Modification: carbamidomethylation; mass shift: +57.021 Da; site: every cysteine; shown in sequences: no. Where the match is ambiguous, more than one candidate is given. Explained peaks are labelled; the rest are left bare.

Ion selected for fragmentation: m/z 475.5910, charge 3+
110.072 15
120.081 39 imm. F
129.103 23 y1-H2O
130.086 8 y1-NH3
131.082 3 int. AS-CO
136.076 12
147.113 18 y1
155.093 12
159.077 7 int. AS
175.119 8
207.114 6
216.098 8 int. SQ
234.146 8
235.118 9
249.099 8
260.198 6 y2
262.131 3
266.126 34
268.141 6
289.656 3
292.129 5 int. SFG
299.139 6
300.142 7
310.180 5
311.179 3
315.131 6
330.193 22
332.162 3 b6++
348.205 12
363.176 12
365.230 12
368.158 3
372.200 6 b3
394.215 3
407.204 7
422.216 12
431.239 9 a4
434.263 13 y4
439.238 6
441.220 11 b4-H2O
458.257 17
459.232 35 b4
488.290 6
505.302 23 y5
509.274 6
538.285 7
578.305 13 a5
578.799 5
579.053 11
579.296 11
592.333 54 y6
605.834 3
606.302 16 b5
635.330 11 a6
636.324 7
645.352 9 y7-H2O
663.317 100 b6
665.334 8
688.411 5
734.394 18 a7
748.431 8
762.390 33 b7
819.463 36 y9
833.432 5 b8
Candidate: RSQSFGVASASSIK, secure
Elemental formula: C60H101N19O21
Precursor mass error: +6.5 ppm
Bond coverage: 10 of 13
Residues whose order the peaks leave open: R1-Q3

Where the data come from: The analysed material came from Homo sapiens. The digesting enzyme was trypsin. Note that fragmentation was by HCD.